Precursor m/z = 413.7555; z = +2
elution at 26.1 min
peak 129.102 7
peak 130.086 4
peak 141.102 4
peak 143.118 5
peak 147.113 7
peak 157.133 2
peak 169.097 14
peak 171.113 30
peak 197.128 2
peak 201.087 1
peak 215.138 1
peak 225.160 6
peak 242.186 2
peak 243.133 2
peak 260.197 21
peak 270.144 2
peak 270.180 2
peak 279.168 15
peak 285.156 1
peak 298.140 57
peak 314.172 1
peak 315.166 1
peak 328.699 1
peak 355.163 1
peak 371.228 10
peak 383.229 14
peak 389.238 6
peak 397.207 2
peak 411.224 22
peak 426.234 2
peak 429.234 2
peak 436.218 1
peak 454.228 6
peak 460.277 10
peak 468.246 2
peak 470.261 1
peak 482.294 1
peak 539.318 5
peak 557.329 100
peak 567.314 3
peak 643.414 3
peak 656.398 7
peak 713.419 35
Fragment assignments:
* 147.113 = y_1
* 260.197 = y_2
* 389.238 = y_3
* 460.277 = y_4
* 557.329 = y_5
* 279.168 = y_5 2+
* 656.398 = y_6
* 328.699 = y_6 2+
* 713.419 = y_7
* 171.113 = b_2
* 270.180 = b_3
* 567.314 = b_6
* 129.102 = y_1-H2O
* 130.086 = y_1-NH3
* 371.228 = y_3-H2O
* 539.318 = y_5-H2O
* 143.118 = a_2
* 242.186 = a_3
* 141.102 = internal PA-CO
* 169.097 = internal PA
* 197.128 = internal VP
* 201.087 = internal AE
* 215.138 = internal EI-CO
* 243.133 = internal EI
* 298.140 = internal PAE
* 314.172 = internal AEI
* 397.207 = internal VPAE
* 411.224 = internal PAEI
Putative peptide: IGVPAEIK
Confidence: near certain, 99%
Molecular formula: C38H67N9O11
Calculated monoisotopic mass: 825.4960 Da
Intensity explained: 89%
Order taken from the database: none

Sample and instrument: Protein cleavage by trypsin. MS2 spectra: HCD, acquired on Q Exactive HF.